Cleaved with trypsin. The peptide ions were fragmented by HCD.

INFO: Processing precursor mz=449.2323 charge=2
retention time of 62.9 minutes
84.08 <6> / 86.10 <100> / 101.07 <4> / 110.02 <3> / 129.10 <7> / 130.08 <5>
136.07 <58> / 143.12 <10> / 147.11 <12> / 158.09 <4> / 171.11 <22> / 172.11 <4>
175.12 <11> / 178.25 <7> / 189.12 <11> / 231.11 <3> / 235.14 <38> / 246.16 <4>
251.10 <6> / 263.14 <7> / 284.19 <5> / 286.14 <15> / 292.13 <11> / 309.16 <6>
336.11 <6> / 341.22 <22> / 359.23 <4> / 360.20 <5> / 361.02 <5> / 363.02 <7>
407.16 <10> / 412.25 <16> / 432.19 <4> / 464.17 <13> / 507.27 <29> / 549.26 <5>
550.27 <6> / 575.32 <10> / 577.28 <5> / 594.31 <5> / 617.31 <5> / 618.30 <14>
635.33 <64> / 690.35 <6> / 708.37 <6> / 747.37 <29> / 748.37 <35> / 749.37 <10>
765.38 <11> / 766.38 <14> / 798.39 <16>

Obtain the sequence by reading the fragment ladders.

The precursor, m/z 449.2323 with charge state 2+, has neutral mass 896.450 Da.

We read the y series from the C-terminus, starting from water plus a proton (19.018):
y1 175.12: +156.10 = R
y2 246.16: +71.04 = A
y3 360.20: +114.04 = N
y4 507.27: +147.07 = F
y5 635.33: +128.06 = Q
y6 798.39: +163.06 = Y
Remainder from the last y ion to MH+: 99.07 = V

Record: peptide VYQFNAR, matched; mass 896.450 Da, calculated.

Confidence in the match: near certain, 99%
Assignments:
y5 635.33
Imm-Y 136.07
a2 235.14
y4 507.27
y6 798.39
y5-NH3 618.30
y1 175.12
b2 263.14
y3 360.20
Imm-Q 101.07
y2 246.16
y1-NH3 158.09